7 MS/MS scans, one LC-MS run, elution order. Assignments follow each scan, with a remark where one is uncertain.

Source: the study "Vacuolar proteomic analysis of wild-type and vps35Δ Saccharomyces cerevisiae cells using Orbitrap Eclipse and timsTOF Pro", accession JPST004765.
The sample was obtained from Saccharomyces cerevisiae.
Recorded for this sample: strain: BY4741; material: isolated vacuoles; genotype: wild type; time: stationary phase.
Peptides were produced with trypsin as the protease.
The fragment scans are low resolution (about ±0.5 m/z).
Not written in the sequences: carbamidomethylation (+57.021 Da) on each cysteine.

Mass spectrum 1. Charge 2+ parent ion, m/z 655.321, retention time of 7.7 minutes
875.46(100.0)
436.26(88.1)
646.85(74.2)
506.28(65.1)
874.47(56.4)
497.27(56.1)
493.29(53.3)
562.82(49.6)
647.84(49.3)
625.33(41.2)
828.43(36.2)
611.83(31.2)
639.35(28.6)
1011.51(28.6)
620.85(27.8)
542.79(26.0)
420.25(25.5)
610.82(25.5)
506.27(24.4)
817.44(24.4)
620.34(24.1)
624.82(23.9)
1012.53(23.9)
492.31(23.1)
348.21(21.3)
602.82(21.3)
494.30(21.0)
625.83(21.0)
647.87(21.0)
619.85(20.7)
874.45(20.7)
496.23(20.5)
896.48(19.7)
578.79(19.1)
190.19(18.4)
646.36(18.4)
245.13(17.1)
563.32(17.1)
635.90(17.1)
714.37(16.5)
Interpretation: ANLHGYGNPNPR
Probability correct: 0.90
Annotated peaks: 436.26 b(4) | 493.29 b(5) | 494.30 b(5) 13C | 506.28 y(9)++ | 562.82 y(10)++ | 619.85 y(11)++ | 639.35 b(6)-NH3 | 646.36 precursor-H2O++ | 817.44 y(7) | 874.47 y(8) | 896.48 a(9) | 1011.51 y(9)

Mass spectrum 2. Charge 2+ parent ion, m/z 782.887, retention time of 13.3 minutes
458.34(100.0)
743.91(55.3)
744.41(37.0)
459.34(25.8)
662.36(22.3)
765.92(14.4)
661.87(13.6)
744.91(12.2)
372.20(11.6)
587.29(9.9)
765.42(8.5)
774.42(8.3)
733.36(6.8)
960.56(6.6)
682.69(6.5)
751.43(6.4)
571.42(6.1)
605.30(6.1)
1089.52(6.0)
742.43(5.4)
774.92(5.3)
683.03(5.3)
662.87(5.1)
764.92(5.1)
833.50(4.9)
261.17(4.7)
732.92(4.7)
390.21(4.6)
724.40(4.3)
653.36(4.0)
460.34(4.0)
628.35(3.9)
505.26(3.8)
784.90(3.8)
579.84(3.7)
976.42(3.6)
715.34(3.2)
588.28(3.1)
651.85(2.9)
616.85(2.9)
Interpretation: EIM[Oxidation]NTQM[Oxidation]NIPTLK
Probability correct: 0.99
Annotated peaks: 372.20 b(3)-H2O | 390.21 b(3) | 458.34 y(4) | 459.34 y(4) 13C | 571.42 y(5) | 587.29 b(5)-H2O | 605.30 b(5) | 661.87 y(11)++ | 715.34 b(6)-H2O | 733.36 b(6) | 960.56 y(8) | 976.42 b(8)-H2O | 1089.52 b(9)-H2O

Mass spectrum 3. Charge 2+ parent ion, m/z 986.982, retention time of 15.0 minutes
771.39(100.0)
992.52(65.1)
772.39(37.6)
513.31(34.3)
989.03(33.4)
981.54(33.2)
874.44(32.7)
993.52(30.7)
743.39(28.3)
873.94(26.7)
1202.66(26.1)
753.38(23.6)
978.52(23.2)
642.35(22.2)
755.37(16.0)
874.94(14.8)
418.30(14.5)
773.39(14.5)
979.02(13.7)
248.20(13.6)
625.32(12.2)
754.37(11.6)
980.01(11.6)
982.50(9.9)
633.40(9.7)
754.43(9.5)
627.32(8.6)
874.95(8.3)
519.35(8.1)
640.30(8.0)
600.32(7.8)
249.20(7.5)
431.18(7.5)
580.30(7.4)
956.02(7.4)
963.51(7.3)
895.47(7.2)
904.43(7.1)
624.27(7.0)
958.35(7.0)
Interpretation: LLNGDEEPLPDM[Oxidation]NTGITK
Probability correct: 0.99
Annotated peaks: 248.20 y(2) | 418.30 y(4) | 513.31 b(5) | 519.35 y(5) | 624.27 b(6)-H2O | 625.32 b(6)-NH3 | 633.40 y(6) | 642.35 b(6) | 743.39 a(7) | 753.38 b(7)-H2O | 771.39 b(7) | 772.39 b(7) 13C | 873.94 y(16)++ | 895.47 y(8) | 963.51 b(9)-H2O | 981.54 b(9) | 982.50 b(9) 13C | 992.52 y(9) | 993.52 y(9) 13C | 1202.66 y(11)

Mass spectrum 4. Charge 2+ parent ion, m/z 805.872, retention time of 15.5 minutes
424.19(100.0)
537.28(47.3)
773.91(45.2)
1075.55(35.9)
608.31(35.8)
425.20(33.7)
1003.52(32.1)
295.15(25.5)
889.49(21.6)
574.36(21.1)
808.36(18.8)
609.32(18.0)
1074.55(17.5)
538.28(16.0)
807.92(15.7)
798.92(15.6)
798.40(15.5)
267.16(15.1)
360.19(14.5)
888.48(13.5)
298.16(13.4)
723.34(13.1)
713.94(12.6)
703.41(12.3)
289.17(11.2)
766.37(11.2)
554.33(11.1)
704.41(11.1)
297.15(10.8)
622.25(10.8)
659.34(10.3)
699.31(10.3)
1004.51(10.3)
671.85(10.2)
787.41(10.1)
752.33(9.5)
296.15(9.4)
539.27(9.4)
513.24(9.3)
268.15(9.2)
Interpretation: M[Oxidation]FEIADANEENALK
Probability correct: 0.99
Annotated peaks: 267.16 a(2) | 295.15 b(2) | 424.19 b(3) | 425.20 b(3) 13C | 537.28 b(4) | 538.28 b(4) 13C | 574.36 y(5) | 608.31 b(5) | 609.32 b(5) 13C | 703.41 y(6) | 723.34 b(6) | 766.37 a(7) | 888.48 y(8) | 1003.52 y(9) | 1004.51 y(9) 13C | 1074.55 y(10)

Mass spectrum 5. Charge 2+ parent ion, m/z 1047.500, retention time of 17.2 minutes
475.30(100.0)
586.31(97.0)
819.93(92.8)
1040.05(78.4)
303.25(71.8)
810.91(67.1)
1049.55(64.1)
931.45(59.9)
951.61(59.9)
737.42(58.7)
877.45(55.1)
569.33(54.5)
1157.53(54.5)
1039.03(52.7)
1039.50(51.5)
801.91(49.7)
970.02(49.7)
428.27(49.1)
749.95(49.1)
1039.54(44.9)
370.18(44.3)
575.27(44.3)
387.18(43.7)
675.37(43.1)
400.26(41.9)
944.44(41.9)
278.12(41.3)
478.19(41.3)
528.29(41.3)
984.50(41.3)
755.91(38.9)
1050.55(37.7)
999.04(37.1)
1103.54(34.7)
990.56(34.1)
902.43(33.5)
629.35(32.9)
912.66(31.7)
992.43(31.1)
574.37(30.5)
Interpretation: DLIDEAQSNGWQYVGDRK
Probability correct: 0.90
Annotated peaks: 303.25 y(2) | 475.30 y(4) | 574.37 y(5) | 586.31 b(5) | 737.42 y(6)

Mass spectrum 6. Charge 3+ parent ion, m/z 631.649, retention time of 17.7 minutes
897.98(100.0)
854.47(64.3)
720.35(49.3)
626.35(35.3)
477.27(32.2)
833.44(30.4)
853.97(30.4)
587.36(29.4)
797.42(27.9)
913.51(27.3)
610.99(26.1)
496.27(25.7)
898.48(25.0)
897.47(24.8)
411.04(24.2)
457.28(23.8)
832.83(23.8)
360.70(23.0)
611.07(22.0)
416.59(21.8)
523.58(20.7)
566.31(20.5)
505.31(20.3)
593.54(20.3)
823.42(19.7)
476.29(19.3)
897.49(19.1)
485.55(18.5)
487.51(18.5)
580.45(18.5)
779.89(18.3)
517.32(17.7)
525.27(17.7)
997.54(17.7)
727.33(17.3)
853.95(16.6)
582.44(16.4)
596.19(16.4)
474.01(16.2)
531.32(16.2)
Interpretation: VSLDRVQDFLNENDTK
Probability correct: 0.99
Annotated peaks: 360.70 y(6)++ | 457.28 b(8)++ | 477.27 y(4) | 587.36 b(10)++ | 720.35 y(6) | 797.42 y(13)++ | 823.42 b(14)++ | 833.44 y(7) | 853.97 y(14)++ | 897.47 y(15)++ | 913.51 b(8)

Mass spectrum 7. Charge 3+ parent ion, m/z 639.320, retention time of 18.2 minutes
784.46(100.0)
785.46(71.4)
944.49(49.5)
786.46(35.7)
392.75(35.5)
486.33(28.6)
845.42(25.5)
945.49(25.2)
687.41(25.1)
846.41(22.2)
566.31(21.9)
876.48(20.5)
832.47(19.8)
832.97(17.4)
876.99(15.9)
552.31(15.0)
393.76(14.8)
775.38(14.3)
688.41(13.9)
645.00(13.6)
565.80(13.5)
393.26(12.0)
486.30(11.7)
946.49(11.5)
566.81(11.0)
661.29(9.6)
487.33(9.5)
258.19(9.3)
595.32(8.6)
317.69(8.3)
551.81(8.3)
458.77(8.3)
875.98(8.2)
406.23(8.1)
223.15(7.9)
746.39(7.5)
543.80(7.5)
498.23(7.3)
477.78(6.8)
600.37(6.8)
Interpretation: SGIADNLLWCNNINRR
Probability correct: 0.75
Annotated peaks: 223.15 y(3)++ | 258.19 b(3) | 392.75 b(8)++ | 565.80 b(10)++ | 784.46 b(8)